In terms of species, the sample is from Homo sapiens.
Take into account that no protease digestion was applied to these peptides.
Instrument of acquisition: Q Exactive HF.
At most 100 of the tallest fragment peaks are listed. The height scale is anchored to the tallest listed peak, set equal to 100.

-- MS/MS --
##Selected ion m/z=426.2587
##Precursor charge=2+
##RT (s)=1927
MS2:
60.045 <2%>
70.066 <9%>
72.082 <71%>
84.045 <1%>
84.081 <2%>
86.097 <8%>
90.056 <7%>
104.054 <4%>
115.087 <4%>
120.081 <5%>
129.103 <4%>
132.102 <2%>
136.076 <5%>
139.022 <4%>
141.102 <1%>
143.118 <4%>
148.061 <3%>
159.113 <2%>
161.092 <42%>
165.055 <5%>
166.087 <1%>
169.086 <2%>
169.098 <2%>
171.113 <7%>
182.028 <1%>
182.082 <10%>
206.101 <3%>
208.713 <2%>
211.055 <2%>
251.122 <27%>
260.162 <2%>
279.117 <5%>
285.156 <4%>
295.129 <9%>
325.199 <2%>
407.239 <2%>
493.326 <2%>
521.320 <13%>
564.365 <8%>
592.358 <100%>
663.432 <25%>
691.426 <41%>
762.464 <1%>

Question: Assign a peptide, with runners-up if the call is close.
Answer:
1) RPAPVAVAA - 99%

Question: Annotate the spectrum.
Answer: imm(P) = 70.066, imm(V) = 72.082, y1 = 90.056, int(PA-CO) = 141.102, int(VA-CO) = 143.118, y2 = 161.092, int(PA) = 169.098, int(VA) = 171.113, y3 = 260.162, b3 = 325.199, a5 = 493.326, b5 = 521.320, a6 = 564.365, b6 = 592.358, a7 = 663.432, b7 = 691.426, b8 = 762.464